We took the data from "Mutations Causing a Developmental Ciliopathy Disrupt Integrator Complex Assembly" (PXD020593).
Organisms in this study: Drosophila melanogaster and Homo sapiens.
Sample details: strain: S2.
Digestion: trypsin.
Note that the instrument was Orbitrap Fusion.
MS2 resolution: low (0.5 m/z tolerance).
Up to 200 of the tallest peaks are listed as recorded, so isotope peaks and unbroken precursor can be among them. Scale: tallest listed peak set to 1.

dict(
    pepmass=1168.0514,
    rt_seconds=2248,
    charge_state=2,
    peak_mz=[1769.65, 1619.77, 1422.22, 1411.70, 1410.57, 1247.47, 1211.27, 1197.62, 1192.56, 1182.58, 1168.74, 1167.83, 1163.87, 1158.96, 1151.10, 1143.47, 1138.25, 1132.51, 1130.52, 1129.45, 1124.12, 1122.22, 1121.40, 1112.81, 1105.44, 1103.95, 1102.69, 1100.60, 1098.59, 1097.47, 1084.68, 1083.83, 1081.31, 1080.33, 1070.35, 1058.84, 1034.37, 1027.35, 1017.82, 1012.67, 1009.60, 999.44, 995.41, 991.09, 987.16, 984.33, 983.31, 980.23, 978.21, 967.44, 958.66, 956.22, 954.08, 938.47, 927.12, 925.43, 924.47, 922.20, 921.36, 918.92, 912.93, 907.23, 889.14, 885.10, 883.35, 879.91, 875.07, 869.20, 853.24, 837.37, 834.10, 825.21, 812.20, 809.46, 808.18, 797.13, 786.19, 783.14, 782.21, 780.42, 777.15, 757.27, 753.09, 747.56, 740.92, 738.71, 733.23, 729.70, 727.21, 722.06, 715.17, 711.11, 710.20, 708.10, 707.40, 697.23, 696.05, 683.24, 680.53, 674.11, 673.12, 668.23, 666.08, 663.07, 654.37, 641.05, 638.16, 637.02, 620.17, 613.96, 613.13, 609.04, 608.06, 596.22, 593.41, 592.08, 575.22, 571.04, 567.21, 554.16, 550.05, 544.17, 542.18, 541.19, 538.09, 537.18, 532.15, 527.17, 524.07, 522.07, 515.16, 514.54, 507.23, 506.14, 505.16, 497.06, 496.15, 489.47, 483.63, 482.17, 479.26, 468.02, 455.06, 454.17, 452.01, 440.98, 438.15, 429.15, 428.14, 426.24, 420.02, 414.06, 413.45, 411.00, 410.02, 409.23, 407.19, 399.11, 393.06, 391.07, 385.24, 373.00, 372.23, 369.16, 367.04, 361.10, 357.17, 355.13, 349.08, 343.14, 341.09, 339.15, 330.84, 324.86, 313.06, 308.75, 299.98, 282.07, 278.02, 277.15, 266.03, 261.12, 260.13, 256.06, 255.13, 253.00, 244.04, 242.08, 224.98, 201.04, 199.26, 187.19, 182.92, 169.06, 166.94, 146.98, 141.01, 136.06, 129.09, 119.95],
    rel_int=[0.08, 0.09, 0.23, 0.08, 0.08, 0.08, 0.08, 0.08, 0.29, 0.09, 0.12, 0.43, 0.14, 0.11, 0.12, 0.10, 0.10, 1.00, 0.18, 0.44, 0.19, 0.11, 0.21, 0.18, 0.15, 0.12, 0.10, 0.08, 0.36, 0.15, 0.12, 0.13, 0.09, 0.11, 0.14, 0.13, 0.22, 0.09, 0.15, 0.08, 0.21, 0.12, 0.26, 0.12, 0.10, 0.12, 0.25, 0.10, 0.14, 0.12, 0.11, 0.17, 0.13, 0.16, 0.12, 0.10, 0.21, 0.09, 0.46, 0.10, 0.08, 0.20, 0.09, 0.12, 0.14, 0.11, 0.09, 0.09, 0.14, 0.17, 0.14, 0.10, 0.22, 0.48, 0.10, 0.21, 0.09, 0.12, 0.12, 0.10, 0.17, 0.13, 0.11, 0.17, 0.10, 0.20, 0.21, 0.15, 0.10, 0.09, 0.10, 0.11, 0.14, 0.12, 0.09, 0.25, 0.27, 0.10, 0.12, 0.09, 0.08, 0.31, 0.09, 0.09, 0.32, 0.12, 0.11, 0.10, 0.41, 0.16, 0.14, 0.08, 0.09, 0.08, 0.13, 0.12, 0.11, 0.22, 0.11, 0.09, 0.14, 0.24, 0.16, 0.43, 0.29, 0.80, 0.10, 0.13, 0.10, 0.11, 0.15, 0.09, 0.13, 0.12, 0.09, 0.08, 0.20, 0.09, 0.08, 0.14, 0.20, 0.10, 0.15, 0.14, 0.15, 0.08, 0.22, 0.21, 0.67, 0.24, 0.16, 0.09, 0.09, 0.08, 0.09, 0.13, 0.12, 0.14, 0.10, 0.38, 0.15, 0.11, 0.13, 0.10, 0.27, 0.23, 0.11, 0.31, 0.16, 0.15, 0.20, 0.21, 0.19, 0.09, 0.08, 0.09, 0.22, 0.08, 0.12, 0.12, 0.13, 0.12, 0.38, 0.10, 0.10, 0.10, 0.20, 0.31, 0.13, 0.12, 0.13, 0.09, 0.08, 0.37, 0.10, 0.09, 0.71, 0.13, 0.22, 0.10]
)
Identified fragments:
  260.13 y2 +KI
  391.07 y3 +M
  506.14 y4 +D
  620.17 y5 +N
  733.23 y6 +I
  983.31 y8 +SY
  1098.59 y9 +D
  1411.70 y12 +AEL
  1132.51 y20(2+)
  169.06 b2 +AP
  266.03 b3 +P
  367.04 b4 +T
  438.15 b5 +A
  567.21 b6 +E
  696.05 b7 +E
  809.46 b8 +L
  924.47 b9 +D
  995.41 b10 +A
  242.08 y2-18
  349.08 b4-18
  141.01 a2
  339.15 a4
  668.23 a7
  1158.96 precursor-18(2+)
  136.06 imm Y
  925.43 b9 iso1
  984.33 y8 iso1
Sequence: APPTAEELDAELDSYINDMKI
Conf.: 99%
Alternatives: -
Mods: none; Calculated monoisotopic mass: 2334.0937 Da; Matched intensity: 23%; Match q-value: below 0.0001; Protein: LD24793p (Ref1, Q9V3E7); Residues: 246-266